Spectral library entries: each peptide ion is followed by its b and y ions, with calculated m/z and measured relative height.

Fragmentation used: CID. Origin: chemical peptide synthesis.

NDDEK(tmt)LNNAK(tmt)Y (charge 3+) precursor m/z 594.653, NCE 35
182.081 : 3% <y1>, 230.077 : 18% <b2>, 345.104 : 9% <b3>, 362.713 : 3% <y4²⁺>, 416.206 : 24% <b5²⁺>, 419.735 : 11% <y5²⁺>, 472.748 : 27% <b6²⁺>, 474.147 : 11% <b4>, 476.277 : 15% <y6²⁺>, 529.769 : 55% <b7²⁺>
539.339 : 100% <y2>, 586.791 : 50% <b8²⁺>, 610.376 : 54% <y3>, 622.309 : 33% <b9²⁺>, 654.906 : 24% <y7²⁺>, 719.427 : 27% <y8²⁺>, 724.419 : 62% <y4>, 776.940 : 25% <y9²⁺>, 800.938 : 8% <b10²⁺>, 831.405 : 16% <b5>
834.454 : 3% <y10²⁺>, 838.462 : 39% <y5>, 944.489 : 13% <b6>, 951.546 : 8% <y6>, 1058.532 : 2% <b7>

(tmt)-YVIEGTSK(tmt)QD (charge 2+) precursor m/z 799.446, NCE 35
393.234 : 31% <b1>, 492.302 : 33% <b2>, 497.256 : 4% <y7²⁺>, 603.332 : 4% <y9²⁺>, 605.386 : 26% <b3>, 619.361 : 10% <y3>, 668.897 : 42% <b8²⁺>, 706.393 : 21% <y4>, 732.927 : 100% <b9²⁺>, 734.429 : 76% <b4>
791.450 : 32% <b5>, 807.441 : 4% <y5>, 864.462 : 48% <y6>, 892.498 : 7% <b6>, 979.530 : 4% <b7>, 993.505 : 32% <y7>, 1106.589 : 35% <y8>, 1205.657 : 19% <y9>

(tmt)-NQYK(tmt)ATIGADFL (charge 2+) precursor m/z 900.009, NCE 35
344.213 : 2% <b1>, 472.272 : 2% <b2>, 582.845 : 12% <y9²⁺>, 635.340 : 3% <y6>, 639.385 : 19% <b7²⁺>, 667.895 : 17% <b8²⁺>, 703.414 : 12% <b9²⁺>, 728.406 : 1% <y11²⁺>, 760.927 : 100% <b10²⁺>, 834.461 : 19% <b11²⁺>
992.593 : 4% <b4>, 1063.630 : 4% <b5>, 1164.678 : 5% <b6>, 1277.762 : 2% <b7>, 1327.746 : 2% <y10>

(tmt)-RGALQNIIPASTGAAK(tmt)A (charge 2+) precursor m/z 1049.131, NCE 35
386.271 : 3% <b1>, 447.313 : 8% <y2>, 514.330 : 2% <b3>, 518.350 : 7% <y3>, 558.335 : 1% <y10²⁺>, 589.387 : 3% <y4>, 614.877 : 1% <y11²⁺>, 627.414 : 2% <b4>, 646.409 : 8% <y5>, 726.430 : 2% <b12²⁺>
735.927 : 1% <y13²⁺>, 747.456 : 8% <y6>, 754.941 : 2% <b13²⁺>, 755.473 : 7% <b5>, 790.460 : 5% <b14²⁺>, 792.470 : 3% <y14²⁺>, 825.978 : 5% <b15²⁺>, 827.988 : 5% <y15²⁺>, 834.488 : 13% <y7>, 856.499 : 5% <y16²⁺>
869.515 : 11% <b6>, 905.525 : 7% <y8>, 982.600 : 42% <b7>, 1002.578 : 100% <y9>, 1004.607 : 64% <b16²⁺>, 1095.684 : 59% <b8>, 1115.662 : 17% <y10>, 1192.736 : 2% <b9>, 1228.746 : 4% <y11>, 1263.773 : 7% <b10>
1342.789 : 4% <y12>, 1350.806 : 4% <b11>, 1451.853 : 3% <b12>, 1470.848 : 1% <y13>, 1508.875 : 3% <b13>, 1579.912 : 4% <b14>, 1583.932 : 1% <y14>, 1650.949 : 5% <b15>, 1711.990 : 5% <y16>

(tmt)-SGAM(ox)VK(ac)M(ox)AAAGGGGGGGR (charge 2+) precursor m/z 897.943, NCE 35
289.162 : 8% <y3>, 317.202 : 18% <b1>, 346.183 : 8% <y4>, 358.675 : 1% <y10²⁺>, 374.224 : 13% <b2>, 403.205 : 9% <y5>, 445.261 : 49% <b3>, 460.226 : 19% <y6>, 467.712 : 1% <y12²⁺>, 517.248 : 30% <y7>
552.764 : 2% <y13²⁺>, 574.269 : 87% <y8>, 575.794 : 4% <b9²⁺>, 592.296 : 34% <b4>, 611.312 : 2% <b10²⁺>, 639.823 : 2% <b11²⁺>, 645.306 : 100% <y9>, 675.816 : 2% <y15²⁺>, 691.365 : 46% <b5>, 716.343 : 52% <y10>
725.355 : 1% <b14²⁺>, 739.846 : 3% <y17²⁺>, 753.866 : 1% <b15²⁺>, 782.376 : 3% <b16²⁺>, 787.381 : 77% <y11>, 810.887 : 2% <b17²⁺>, 861.470 : 74% <b6>, 934.416 : 47% <y12>, 1008.506 : 29% <b7>, 1079.543 : 25% <b8>
1104.521 : 71% <y13>, 1150.580 : 48% <b9>, 1203.590 : 30% <y14>, 1221.617 : 51% <b10>, 1278.638 : 19% <b11>, 1335.660 : 8% <b12>, 1350.625 : 36% <y15>, 1392.681 : 8% <b13>, 1421.662 : 6% <y16>, 1449.703 : 5% <b14>
1478.684 : 22% <y17>, 1506.724 : 3% <b15>, 1563.746 : 2% <b16>, 1620.767 : 11% <b17>